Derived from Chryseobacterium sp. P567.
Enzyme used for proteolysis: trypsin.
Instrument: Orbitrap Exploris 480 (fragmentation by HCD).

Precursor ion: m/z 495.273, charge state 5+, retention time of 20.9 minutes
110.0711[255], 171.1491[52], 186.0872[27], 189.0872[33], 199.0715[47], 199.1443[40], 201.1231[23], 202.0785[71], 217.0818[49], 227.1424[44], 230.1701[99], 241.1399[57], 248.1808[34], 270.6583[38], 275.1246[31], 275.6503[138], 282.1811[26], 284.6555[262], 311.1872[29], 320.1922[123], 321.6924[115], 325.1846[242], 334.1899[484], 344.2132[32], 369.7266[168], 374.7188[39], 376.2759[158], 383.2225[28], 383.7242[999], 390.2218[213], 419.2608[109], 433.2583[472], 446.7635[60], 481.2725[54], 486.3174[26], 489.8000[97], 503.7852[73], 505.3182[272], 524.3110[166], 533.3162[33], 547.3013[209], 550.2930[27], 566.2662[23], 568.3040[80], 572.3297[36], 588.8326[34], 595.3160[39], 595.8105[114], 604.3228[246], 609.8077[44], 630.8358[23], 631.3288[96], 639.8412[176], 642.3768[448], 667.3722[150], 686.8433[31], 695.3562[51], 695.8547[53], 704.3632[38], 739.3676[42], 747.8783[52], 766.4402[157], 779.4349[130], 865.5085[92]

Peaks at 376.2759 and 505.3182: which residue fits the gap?
Peak-to-peak difference 129.0423; matches glutamate (E), residue mass 129.0426.

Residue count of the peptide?
Length: 18 residues.

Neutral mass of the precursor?
Mass (neutral) 2471.329 Da, computed as (m/z − 1.00728) × 5.

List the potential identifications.
* (+229.16)-NHSVVVLSEANSNLHHEK(+229.16): 99%

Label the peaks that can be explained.
376.2759 -> y1 | 505.3182 -> y2 | 642.3768 -> y3 | 321.6924 -> y3^2 | 779.4349 -> y4 | 390.2218 -> y4^2 | 446.7635 -> y5^2 | 503.7852 -> y6^2 | 547.3013 -> y7^2 | 604.3228 -> y8^2 | 639.8412 -> y9^2 | 704.3632 -> y10^2 | 747.8783 -> y11^2 | 344.2132 -> b1 | 481.2725 -> b2 | 241.1399 -> b2^2 | 568.3040 -> b3 | 284.6555 -> b3^2 | 667.3722 -> b4 | 334.1899 -> b4^2 | 766.4402 -> b5 | 383.7242 -> b5^2 | 865.5085 -> b6 | 433.2583 -> b6^2 | 489.8000 -> b7^2 | 533.3162 -> b8^2 | 595.3160 -> y8-H2O^2 | 595.8105 -> y8-NH3^2 | 630.8358 -> y9-H2O^2 | 631.3288 -> y9-NH3^2 | 695.3562 -> y10-H2O^2 | 695.8547 -> y10-NH3^2 | 739.3676 -> y11-NH3^2 | 550.2930 -> b3-H2O | 275.6503 -> b3-H2O^2 | 325.1846 -> b4-H2O^2 | 374.7188 -> b5-H2O^2 | 524.3110 -> b8-H2O^2 | 588.8326 -> b9-H2O^2 | 171.1491 -> int VV-CO | 186.0872 -> int AN | 189.0872 -> int SE-CO | 199.0715 -> int SE-H2O | 199.1443 -> int VV | 201.1231 -> int LS | 217.0818 -> int SE | 275.1246 -> int HH | 110.0711 -> imm(H) | 230.1701 -> intact tag

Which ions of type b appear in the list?
b1, b2, b3, b4, b5, b6, b7 and b8.

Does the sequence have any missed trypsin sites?
Zero missed sites.

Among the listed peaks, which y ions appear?
y1, y2, y3, y4, y5, y6, y7, y8, y9, y10 and y11.